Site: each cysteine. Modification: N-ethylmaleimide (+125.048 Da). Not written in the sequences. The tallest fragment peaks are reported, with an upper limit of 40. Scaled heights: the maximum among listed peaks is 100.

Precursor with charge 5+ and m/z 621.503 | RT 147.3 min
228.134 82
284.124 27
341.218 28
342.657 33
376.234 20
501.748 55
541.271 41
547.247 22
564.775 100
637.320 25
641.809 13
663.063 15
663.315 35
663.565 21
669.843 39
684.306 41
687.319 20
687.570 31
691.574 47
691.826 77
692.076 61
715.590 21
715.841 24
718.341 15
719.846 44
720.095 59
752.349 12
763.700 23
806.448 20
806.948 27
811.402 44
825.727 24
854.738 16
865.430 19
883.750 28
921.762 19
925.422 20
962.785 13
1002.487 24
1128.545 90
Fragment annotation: 547.247 -> y_4; 684.306 -> y_5; 342.657 -> y_5^2; 1128.545 -> y_9; 564.775 -> y_9^2; 669.843 -> y_11^2; 811.402 -> y_14^2; 541.271 -> y_14^3; 763.700 -> y_20^3; 825.727 -> y_21^3; 854.738 -> y_22^3; 883.750 -> y_23^3; 921.762 -> y_24^3; 228.134 -> b_2; 341.218 -> b_3; 284.124 -> internal-PGE
Assignment: NLINSSWSDHEAKPGEPIPFSIHEQDR 0.90
Mods: none
Molecular formula: C136H203N39O45
Calculated mass: 3102.4795 Da
Protein match: GH01576p (msk, Q86NK4)
Residues: 64-90
Taxon: Drosophila melanogaster
Measured neutral mass: 3102.479 Da
Residues the ladder does not order: N1-L2, S8-K13, P14-E16, P17-I18, P19-I22, E24-R27

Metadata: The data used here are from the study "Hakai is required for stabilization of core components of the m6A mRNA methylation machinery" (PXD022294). The sample material stems from Drosophila melanogaster. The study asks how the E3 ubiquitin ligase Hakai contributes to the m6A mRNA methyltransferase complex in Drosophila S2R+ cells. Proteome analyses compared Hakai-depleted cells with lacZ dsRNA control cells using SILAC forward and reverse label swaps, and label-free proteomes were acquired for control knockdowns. Sample details: strain: S2R+; material: cells; genotype: control knockdown (lacZ dsRNA). The proteins underwent trypsin digestion. Note that the data were acquired on Q Exactive Plus with HCD fragmentation.